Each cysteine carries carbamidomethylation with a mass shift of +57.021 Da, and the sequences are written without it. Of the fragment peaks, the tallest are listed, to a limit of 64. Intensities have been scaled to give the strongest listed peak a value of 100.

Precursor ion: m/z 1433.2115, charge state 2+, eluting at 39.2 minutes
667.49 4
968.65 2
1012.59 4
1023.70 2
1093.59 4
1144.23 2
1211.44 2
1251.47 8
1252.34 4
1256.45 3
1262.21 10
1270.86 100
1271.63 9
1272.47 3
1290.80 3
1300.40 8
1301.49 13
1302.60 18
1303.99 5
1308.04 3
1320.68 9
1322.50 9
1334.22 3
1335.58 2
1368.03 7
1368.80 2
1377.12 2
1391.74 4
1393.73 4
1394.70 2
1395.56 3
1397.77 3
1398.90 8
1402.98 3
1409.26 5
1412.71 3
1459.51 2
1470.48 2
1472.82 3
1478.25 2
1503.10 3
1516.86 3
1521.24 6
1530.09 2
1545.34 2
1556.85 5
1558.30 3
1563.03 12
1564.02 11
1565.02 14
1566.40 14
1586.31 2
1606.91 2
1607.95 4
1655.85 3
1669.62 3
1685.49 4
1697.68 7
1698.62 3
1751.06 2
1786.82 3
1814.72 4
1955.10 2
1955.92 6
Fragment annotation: 667.49 -> b6+, 968.65 -> b9+, 1093.59 -> y11+, 1251.47 -> y13+, 1252.34 -> y13+ 13C, 1270.86 -> y25++, 1322.50 -> y14+, 1393.73 -> y15+, 1394.70 -> y15+ 13C, 1472.82 -> b13+, 1556.85 -> y16+, 1655.85 -> y17+, 1955.10 -> y20+
Best match: ILVPMIN[+0.9840]EGIEVYAAGTASAADIDTAMK
Certainty: moderate, 75%
Runners-up: something unlisted (very weak, 25%)
Observed mass: 2864.408 Da

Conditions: Source organism: Eubacterium limosum. Sample details: strain: ATCC 8486; material: cells; medium: defined medium with 50 mM proline betaine; treatment: growth substrate proline betaine. Proteins were digested with trypsin. Spectrometer: Orbitrap Fusion. Low-resolution MS/MS; allow 0.5 m/z on fragment masses.